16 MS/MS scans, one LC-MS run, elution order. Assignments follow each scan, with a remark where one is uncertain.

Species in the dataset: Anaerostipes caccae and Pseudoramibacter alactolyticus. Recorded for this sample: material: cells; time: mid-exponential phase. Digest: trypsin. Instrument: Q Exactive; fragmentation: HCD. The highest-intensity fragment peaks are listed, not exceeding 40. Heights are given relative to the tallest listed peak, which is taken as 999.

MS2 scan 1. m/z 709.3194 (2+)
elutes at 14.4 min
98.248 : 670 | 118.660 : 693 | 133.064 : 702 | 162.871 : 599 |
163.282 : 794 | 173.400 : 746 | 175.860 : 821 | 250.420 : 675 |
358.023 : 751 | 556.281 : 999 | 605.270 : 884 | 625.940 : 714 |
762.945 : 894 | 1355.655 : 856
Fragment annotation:
- 605.270: y6
- 556.281: b5
Ranked matches:
* IGRNDPC[+57.0215]PC[+57.0215]GSGK [weak, 60%]
Observed mass: 1416.624 Da

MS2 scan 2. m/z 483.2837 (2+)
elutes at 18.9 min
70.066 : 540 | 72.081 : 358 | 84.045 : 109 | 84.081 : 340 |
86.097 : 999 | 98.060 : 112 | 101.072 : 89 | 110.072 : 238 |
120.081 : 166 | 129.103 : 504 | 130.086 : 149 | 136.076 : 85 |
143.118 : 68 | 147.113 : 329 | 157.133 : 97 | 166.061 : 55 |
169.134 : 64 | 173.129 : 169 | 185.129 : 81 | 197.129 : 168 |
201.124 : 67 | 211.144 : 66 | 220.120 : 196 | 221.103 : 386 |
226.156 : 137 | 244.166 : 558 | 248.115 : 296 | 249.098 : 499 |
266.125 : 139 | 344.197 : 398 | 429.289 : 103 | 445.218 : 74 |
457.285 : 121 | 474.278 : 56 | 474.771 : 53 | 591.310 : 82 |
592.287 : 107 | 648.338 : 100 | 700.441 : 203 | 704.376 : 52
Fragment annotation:
- 147.113: y1
- 244.166: y2
- 700.441: y6
- 266.125: b2
- 129.103: y1-H2O
- 130.086: y1-NH3
- 226.156: y2-H2O
- 248.115: b2-H2O
- 249.098: b2-NH3
- 445.218: b4-NH3
- 591.310: b5-H2O
- 592.287: b5-NH3
- 704.376: b6-H2O
- 101.072: a1
- 474.278: precursor-H2O++
- 474.771: precursor-NH3++
- 169.134: internal PV-CO
- 197.129: internal PV
- 211.144: internal IP
- 344.197: internal PVF
- 70.066: Imm-P
- 72.081: Imm-V
- 84.045: Imm-Q-NH3
- 84.081: Imm-K-NH3
- 86.097: Imm-L/I
- 110.072: Imm-H
- 120.081: Imm-F
Ranked matches:
* QHPVFIPK [strong, 90%]
Mods: none
Theoretical neutral mass: 964.5494 Da
From protein: Glucose-1-phosphate adenylyltransferase, GlgD subunit (glgD, B0M9V9)
Protein's organism: Anaerostipes caccae
Observed mass: 964.553 Da
Order taken from the database: Q1-H2, P3-I6

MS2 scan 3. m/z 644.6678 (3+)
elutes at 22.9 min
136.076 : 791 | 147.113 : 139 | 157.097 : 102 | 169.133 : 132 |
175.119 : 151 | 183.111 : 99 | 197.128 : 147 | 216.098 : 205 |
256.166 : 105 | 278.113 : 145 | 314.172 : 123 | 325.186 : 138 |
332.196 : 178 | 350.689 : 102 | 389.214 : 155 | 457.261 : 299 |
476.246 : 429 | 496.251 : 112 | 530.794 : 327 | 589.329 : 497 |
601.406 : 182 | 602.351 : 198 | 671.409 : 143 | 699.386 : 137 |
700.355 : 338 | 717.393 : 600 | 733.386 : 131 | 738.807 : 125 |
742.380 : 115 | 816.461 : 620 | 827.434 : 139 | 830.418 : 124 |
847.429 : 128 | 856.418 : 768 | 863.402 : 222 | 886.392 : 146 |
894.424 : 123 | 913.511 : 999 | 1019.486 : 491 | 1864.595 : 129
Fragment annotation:
- 147.113: y1
- 332.196: y3
- 389.214: y4
- 476.246: y5
- 589.329: y6
- 717.393: y7
- 816.461: y8
- 913.511: y9
- 457.261: y9++
- 157.097: b2
- 256.166: b3
- 314.172: b7++
- 742.380: b8
- 856.418: b9
- 1019.486: b10
- 699.386: y7-H2O
- 700.355: y7-NH3
- 350.689: y7-NH3++
- 830.418: y16-NH3++
- 169.133: internal PV-CO
- 197.128: internal PV
- 278.113: internal NY
- 325.186: internal PVQ
- 136.076: Imm-Y
Ranked matches:
* VGVGDKADNYPVQLSGGQK [very strong, 99%]
Mods: none
Theoretical neutral mass: 1930.9749 Da
From protein: ABC transporter, ATP-binding protein (ANACAC_03045, B0MHT3)
Protein's organism: Anaerostipes caccae
Observed mass: 1930.982 Da
Order taken from the database: V1-G2, G4-A7, G17-Q18

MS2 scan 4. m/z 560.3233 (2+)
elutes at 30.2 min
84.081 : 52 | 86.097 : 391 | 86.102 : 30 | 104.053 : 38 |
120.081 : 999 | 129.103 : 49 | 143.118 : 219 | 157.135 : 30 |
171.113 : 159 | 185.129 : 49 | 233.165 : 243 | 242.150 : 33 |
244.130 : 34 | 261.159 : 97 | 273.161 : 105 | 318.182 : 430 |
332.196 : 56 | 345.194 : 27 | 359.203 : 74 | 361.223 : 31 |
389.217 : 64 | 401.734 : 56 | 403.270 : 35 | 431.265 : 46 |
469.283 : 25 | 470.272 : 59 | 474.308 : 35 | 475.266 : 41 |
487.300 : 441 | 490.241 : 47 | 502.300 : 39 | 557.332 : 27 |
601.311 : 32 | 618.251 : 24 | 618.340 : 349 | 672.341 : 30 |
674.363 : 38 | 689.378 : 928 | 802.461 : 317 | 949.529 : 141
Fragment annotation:
- 487.300: y4
- 618.340: y5
- 689.378: y6
- 345.194: y6++
- 802.461: y7
- 401.734: y7++
- 949.529: y8
- 475.266: y8++
- 171.113: b2
- 318.182: b3
- 431.265: b4
- 502.300: b5
- 129.103: y1-H2O
- 470.272: y4-NH3
- 601.311: y5-NH3
- 143.118: a2
- 403.270: a4
- 474.308: a5
- 157.135: internal IA-CO
- 185.129: internal IA
- 233.165: internal LF-CO
- 261.159: internal LF
- 332.196: internal FIA
- 84.081: Imm-K-NH3
- 86.097: Imm-L/I
- 104.053: Imm-M
- 120.081: Imm-F
Ranked matches:
* GLFIAMPSRK [very strong, 99%]
Mods: none
Theoretical neutral mass: 1118.6270 Da
From protein: Putative septation protein SpoVG (spoVG, B0MG59)
Protein's organism: Anaerostipes caccae
Observed mass: 1118.632 Da
Order taken from the database: G1-L2, P7-K10

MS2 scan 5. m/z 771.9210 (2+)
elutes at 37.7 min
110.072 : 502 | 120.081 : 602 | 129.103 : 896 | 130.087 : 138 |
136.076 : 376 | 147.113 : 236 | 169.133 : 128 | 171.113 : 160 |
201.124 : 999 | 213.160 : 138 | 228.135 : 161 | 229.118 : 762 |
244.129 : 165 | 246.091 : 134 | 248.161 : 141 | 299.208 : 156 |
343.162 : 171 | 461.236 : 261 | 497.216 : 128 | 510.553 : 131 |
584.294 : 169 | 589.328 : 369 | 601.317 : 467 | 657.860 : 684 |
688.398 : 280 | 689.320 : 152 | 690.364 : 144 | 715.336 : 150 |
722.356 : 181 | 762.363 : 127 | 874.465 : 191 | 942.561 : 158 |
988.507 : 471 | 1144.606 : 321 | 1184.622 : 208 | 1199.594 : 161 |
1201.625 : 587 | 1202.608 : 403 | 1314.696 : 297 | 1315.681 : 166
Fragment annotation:
- 147.113: y1
- 461.236: y4
- 589.328: y5
- 688.398: y6
- 874.465: y7
- 988.507: y8
- 1144.606: y10
- 1201.625: y11
- 601.317: y11++
- 1314.696: y12
- 657.860: y12++
- 229.118: b2
- 129.103: y1-H2O
- 130.087: y1-NH3
- 201.124: a2
- 171.113: internal IG
- 228.135: internal IGG
Ranked matches:
* DIIGGVNWVKENAK [very strong, 99%]
Mods: none
Theoretical neutral mass: 1541.8202 Da
From protein: D-3-phosphoglycerate dehydrogenase (pdxB, B0MCE6)
Protein's organism: Anaerostipes caccae
Observed mass: 1541.827 Da
Order taken from the database: D1-I2, G5-V6, E11-A13

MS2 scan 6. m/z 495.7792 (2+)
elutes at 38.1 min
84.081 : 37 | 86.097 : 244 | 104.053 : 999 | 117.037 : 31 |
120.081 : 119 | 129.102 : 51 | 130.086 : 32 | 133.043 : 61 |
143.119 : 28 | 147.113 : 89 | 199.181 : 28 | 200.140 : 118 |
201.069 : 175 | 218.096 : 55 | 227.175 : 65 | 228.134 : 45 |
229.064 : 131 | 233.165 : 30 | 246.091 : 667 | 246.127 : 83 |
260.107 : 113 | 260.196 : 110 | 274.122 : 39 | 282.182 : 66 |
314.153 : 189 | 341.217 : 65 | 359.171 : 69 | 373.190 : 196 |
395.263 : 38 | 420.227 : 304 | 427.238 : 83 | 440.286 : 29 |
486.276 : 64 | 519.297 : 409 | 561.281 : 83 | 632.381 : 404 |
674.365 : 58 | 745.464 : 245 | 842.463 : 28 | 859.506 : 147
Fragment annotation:
- 147.113: y1
- 260.196: y2
- 745.464: y7
- 246.091: b2
- 129.102: y1-H2O
- 130.086: y1-NH3
- 229.064: b2-NH3
- 218.096: a2
- 84.081: Imm-K-NH3
- 86.097: Imm-L/I
- 104.053: Imm-M
Ranked matches:
* NMALMLGIK [weak, 45%]
* NMLAMLGIK [weak, 45%]
These differ by one swap of neighbours.
Observed mass: 989.544 Da

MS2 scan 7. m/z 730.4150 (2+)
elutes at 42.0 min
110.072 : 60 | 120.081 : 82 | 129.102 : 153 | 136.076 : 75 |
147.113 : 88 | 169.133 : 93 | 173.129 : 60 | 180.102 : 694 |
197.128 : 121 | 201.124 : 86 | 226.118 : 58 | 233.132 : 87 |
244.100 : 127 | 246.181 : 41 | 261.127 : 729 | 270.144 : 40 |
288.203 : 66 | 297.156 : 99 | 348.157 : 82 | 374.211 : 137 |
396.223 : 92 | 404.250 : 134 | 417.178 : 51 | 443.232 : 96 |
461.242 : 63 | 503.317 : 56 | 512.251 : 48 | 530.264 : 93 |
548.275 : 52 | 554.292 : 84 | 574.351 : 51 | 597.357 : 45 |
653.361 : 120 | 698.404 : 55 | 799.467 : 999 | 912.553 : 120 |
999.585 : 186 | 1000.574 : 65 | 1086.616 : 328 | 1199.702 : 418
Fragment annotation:
- 147.113: y1
- 246.181: y2
- 404.250: y4
- 503.317: y5
- 574.351: y6
- 799.467: y9
- 912.553: y10
- 999.585: y11
- 1086.616: y12
- 1199.702: y13
- 261.127: b2
- 374.211: b3
- 461.242: b4
- 548.275: b5
- 129.102: y1-H2O
- 197.128: b2-CH4SO
- 443.232: b4-H2O
- 530.264: b5-H2O
- 597.357: b6-CH4SO
- 233.132: a2
- 173.129: internal LS-CO
- 201.124: internal LS
- 226.118: internal PGA
- 297.156: internal PGAA
- 348.157: internal M[+15.9949]LS
- 396.223: internal PGAAV
Ranked matches:
* IM[+15.9949]LSSLPGAAVSAVK [very strong, 99%]
Mods: oxidation on M2
Theoretical neutral mass: 1458.8116 Da
From protein: DNA-directed RNA polymerase subunit alpha (rpoA, B0MGW4)
Protein's organism: Anaerostipes caccae
Observed mass: 1458.815 Da
Order taken from the database: I1-M2, P7-A9, S12-A13

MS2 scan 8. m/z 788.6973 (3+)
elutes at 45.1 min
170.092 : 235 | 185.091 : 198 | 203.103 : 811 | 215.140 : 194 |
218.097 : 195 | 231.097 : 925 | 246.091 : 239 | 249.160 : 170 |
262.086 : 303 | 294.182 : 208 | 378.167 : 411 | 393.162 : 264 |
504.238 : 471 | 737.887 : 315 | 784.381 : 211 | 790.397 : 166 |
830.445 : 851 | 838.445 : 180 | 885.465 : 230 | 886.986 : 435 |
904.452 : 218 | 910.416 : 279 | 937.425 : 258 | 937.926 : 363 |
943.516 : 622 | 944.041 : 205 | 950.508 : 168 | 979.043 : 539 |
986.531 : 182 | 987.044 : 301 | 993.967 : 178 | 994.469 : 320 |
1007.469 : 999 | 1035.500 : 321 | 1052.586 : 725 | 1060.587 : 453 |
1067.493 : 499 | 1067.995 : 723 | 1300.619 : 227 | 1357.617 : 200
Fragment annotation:
- 294.182: y2
- 910.416: y7
- 1007.469: y8
- 504.238: y8++
- 937.425: y15++
- 993.967: y16++
- 1067.493: y17++
- 231.097: b2
- 378.167: b3
- 1357.617: b11
- 1035.500: y17-CH4SO++
- 203.103: a2
- 937.926: y15++ isotope
- 994.469: y16++ isotope
- 1067.995: y17++ isotope
Ranked matches:
* TEFLFM[+15.9949]DRDSVPTEEEQFK [strong, 90%]
Mods: oxidation on M6
Theoretical neutral mass: 2363.0627 Da
From protein: Phosphoenolpyruvate-protein phosphotransferase (ptsP, B0MJA7)
Protein's organism: Anaerostipes caccae
Observed mass: 2363.070 Da
Order taken from the database: T1-E2, F5-V11, T13-Q17, F18-K19

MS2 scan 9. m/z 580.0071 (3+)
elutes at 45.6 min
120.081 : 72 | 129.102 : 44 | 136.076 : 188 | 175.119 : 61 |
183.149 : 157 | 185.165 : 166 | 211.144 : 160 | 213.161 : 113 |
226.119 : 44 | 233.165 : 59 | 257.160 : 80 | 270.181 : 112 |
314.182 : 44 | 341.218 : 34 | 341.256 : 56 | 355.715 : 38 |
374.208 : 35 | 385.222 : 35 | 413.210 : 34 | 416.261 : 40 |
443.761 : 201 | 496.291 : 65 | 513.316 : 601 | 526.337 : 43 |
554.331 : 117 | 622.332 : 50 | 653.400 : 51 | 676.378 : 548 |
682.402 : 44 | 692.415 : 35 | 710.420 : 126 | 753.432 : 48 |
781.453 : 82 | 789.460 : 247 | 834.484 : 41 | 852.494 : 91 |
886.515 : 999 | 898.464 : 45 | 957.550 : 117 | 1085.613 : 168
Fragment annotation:
- 175.119: y1
- 416.261: y3
- 513.316: y4
- 257.160: y4++
- 676.378: y5
- 789.460: y6
- 886.515: y7
- 443.761: y7++
- 957.550: y8
- 1085.613: y10
- 213.161: b2
- 270.181: b3
- 554.331: b7
- 653.400: b8
- 710.420: b9
- 781.453: b10
- 852.494: b11
- 496.291: y4-NH3
- 692.415: b9-H2O
- 834.484: b11-H2O
- 185.165: a2
- 526.337: a7
- 183.149: internal PL-CO
- 211.144: internal PL
- 226.119: internal PQ
- 341.218: internal LGVA
- 374.208: internal PLY
- 136.076: Imm-Y
Ranked matches:
* VLGVAGGVGAAPLYPQLR [very strong, 99%]
Mods: none
Theoretical neutral mass: 1736.9937 Da
From protein: Oxidoreductase NAD-binding domain protein (ANACAC_02626, B0MGB6)
Protein's organism: Anaerostipes caccae
Observed mass: 1736.999 Da
Order taken from the database: V1-L2, V4-G7, Q16-L17

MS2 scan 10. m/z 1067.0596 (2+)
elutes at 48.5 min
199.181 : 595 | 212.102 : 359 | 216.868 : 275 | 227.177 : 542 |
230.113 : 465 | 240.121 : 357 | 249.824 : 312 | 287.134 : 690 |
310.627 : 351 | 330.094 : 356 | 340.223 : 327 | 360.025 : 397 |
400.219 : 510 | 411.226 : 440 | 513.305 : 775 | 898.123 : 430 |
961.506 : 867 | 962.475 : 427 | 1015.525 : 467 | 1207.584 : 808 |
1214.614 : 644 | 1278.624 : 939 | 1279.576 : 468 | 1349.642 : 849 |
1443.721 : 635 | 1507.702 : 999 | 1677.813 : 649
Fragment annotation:
- 961.506: y9
- 1207.584: y11
- 1278.624: y12
- 1349.642: y13
- 1507.702: y15
- 1677.813: y17
- 227.177: b2
- 513.305: b5
- 1214.614: y12-CH4SO
- 1443.721: y15-CH4SO
- 199.181: a2
- 212.102: internal TQ-H2O
- 230.113: internal TQ
- 287.134: internal TQG
- 400.219: internal ITQG
Ranked matches:
* IITQGISAAADMPM[+15.9949]AADSLIK [strong, 90%]
Mods: oxidation on M14
Theoretical neutral mass: 2132.0857 Da
From protein: ABC transporter substrate binding protein (ANACAC_01854, B0ME60)
Protein's organism: Anaerostipes caccae
Observed mass: 2132.105 Da
Order taken from the database: T3-Q4, S7-A8, D11-M12, P13-K21

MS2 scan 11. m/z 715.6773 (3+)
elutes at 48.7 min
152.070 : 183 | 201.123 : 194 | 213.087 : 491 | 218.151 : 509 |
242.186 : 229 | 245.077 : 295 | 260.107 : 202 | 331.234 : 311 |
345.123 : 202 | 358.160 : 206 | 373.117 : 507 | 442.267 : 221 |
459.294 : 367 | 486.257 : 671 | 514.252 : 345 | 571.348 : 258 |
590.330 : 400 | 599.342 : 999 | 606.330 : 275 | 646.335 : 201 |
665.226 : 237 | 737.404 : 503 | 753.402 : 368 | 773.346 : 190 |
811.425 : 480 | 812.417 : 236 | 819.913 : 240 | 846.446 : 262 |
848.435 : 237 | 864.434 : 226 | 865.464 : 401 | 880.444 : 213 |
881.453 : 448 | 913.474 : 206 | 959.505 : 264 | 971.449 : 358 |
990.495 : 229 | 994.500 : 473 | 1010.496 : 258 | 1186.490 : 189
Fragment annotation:
- 218.151: y2
- 331.234: y3
- 459.294: y4
- 606.330: y5
- 753.402: y6
- 881.453: y7
- 1010.496: y8
- 773.346: y12++
- 242.186: b2
- 486.257: b4
- 599.342: b5
- 811.425: b7
- 971.449: b8
- 201.123: y2-NH3
- 442.267: y4-NH3
- 864.434: y7-NH3
- 571.348: a5
- 213.087: internal PD
- 245.077: internal ED
- 358.160: internal EDL
- 373.117: internal PDC[+57.0215]
- 665.226: internal PDC[+57.0215]YE
Ranked matches:
* LKEDLPDC[+57.0215]YEQFM[+15.9949]QIAK via the M+1 peak [strong, 90%]
Mods: carbamidomethylation on C8 and oxidation on M13
Theoretical neutral mass: 2142.9966 Da
Observed mass: 2144.010 Da (M+1 peak)
Order taken from the database: L1-K2, E3-D4, P6-D7, A16-K17

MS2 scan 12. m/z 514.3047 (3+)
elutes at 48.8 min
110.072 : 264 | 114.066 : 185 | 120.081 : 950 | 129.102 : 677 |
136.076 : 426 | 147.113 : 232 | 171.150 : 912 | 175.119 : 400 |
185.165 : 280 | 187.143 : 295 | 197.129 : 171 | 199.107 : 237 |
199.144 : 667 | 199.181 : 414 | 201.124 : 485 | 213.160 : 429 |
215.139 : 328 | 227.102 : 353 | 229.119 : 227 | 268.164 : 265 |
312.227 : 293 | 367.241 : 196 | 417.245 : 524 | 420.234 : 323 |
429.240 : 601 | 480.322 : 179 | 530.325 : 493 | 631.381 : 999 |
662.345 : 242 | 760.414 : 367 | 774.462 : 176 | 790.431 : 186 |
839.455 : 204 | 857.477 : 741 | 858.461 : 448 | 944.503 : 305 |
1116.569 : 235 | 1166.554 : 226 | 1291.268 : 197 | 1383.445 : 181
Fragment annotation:
- 175.119: y1
- 417.245: y3
- 530.325: y4
- 631.381: y5
- 760.414: y6
- 857.477: y7
- 429.240: y7++
- 944.503: y8
- 199.144: b2
- 312.227: b3
- 839.455: y7-H2O
- 420.234: y7-H2O++
- 171.150: a2
- 185.165: internal VL-CO
- 187.143: internal LT-CO
- 197.129: internal LT-H2O
- 199.107: internal PE-CO
- 213.160: internal VL
- 215.139: internal LT
- 227.102: internal PE
Ranked matches:
* VVLLTASPETILER [very strong, 99%]
Mods: none
Theoretical neutral mass: 1539.8872 Da
From protein: Shikimate kinase (aroK, B0MDT6)
Protein's organism: Anaerostipes caccae
Observed mass: 1539.892 Da
Order taken from the database: L4-A6, L12-E13

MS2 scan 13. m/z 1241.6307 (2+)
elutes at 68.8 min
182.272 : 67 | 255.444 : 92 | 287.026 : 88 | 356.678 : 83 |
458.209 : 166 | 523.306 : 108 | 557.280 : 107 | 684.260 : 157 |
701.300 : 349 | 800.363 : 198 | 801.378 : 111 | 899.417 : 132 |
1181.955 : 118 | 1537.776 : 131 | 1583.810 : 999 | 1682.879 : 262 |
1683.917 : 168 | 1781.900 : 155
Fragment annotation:
- 1583.810: y15
- 1682.879: y16
- 701.300: b7
- 800.363: b8
- 899.417: b9
- 684.260: b7-NH3
Ranked matches:
* AGDPM[+15.9949]NVVVPTGNFGNILAAFYAK [weak, 60%]
Observed mass: 2481.247 Da

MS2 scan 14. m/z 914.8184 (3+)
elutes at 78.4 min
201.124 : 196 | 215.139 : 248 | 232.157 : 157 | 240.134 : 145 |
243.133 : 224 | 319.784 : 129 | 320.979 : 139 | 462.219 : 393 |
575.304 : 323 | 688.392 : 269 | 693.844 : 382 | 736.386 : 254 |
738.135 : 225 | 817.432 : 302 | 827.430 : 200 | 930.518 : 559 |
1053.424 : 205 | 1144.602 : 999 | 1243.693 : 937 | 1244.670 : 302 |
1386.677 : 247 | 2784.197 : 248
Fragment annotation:
- 462.219: y4
- 575.304: y5
- 688.392: y6
- 817.432: y7
- 930.518: y8
- 1144.602: y10
- 1243.693: y11
- 736.386: y13++
- 243.133: b2
- 827.430: b8
- 1386.677: b13
- 693.844: b13++
- 215.139: a2
Ranked matches:
* IEGGKLNDITTEDIVDVIEILGEEK [strong, 90%]
Mods: none
Theoretical neutral mass: 2741.4222 Da
From protein: CoA transferase (ANACAC_03495, B0MIP0)
Protein's organism: Anaerostipes caccae
Observed mass: 2741.433 Da
Order taken from the database: I1-E2, G3-D8, I9-E12, D16-V17, G22-K25

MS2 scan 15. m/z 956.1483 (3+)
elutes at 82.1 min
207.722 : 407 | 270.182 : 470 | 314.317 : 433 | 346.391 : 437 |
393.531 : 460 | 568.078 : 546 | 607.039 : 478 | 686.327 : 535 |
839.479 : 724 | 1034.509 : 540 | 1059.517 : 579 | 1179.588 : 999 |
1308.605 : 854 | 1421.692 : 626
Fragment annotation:
- 1179.588: y11
- 1308.605: y12
- 1421.692: y13
- 1034.509: y19++
- 686.327: b6
Ranked matches:
* IAWEADLLISEGFIEPHFFAGFSGGR [weak, 60%]
Observed mass: 2865.423 Da

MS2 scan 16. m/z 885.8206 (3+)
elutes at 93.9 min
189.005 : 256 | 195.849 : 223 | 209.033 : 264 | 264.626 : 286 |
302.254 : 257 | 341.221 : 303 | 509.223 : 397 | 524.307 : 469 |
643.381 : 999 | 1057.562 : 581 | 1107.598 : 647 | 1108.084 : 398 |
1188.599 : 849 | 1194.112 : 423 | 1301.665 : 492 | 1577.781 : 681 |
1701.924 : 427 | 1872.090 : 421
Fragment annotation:
- 643.381: y6
- 1057.562: y10
- 1188.599: y11
- 1577.781: y14
- 1107.598: y20++
- 341.221: b4
- 524.307: internal PIIAE
Ranked matches:
* VGIATPIIAEIFEIMGDEIPEAAKK [strong, 90%]
Mods: none
Theoretical neutral mass: 2654.4241 Da
From protein: 3-dehydroquinate synthase (ANACAC_03837, B0MJM5)
Protein's organism: Anaerostipes caccae
Observed mass: 2654.440 Da
Order taken from the database: V1-A4, P6-I11, F12-I14, G16-I19, P20-K25